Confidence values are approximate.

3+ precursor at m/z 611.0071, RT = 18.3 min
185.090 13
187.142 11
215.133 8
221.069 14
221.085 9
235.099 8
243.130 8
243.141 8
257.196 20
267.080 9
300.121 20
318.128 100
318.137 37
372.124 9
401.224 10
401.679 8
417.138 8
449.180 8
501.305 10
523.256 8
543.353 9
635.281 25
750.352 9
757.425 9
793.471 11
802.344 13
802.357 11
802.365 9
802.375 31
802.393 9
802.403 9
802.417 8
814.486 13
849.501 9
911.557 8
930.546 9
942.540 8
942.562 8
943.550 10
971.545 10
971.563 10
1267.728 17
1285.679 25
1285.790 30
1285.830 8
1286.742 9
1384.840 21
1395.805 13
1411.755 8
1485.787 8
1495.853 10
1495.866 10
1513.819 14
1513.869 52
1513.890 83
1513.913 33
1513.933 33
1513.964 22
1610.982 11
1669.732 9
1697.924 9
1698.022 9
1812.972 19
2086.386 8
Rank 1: VKTLTGKTITLEVEPSD
Match confidence: 99%
Formula: C80H139N19O29; Monoisotopic mass: 1829.9986 Da; Matched intensity: 36%; Order taken from the database: V1-K2, T3-T5, G6-I9, T10-E12
Interpreted peaks: {"y2": 221.069, "y3-H2O": 300.121, "y3": 318.128, "b5": 543.353, "b14++": 757.425, "y15++": 802.417, "b16++": 849.501, "b9": 942.562, "b12-H2O": 1267.728, "b12": 1285.790, "b13": 1384.840, "y14-NH3": 1485.787, "b14-H2O": 1495.866, "b14": 1513.890, "b15": 1610.982, "b16": 1697.924}

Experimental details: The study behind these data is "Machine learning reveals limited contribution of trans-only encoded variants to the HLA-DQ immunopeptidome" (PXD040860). The origin of the sample is Homo sapiens. Recorded for this sample: run type: fraction series; strain: IHW09031; material: HLA-homozygous B lymphoblastoid cells; medium: RPMI with 15% fetal bovine serum and sodium pyruvate; extract: HLA-DQ-bound peptides (SPVL3 antibody affinity eluate); fraction: RP-HPLC fraction 20. Proteolytic digestion was not part of the sample preparation. Instrument: TripleTOF 5600.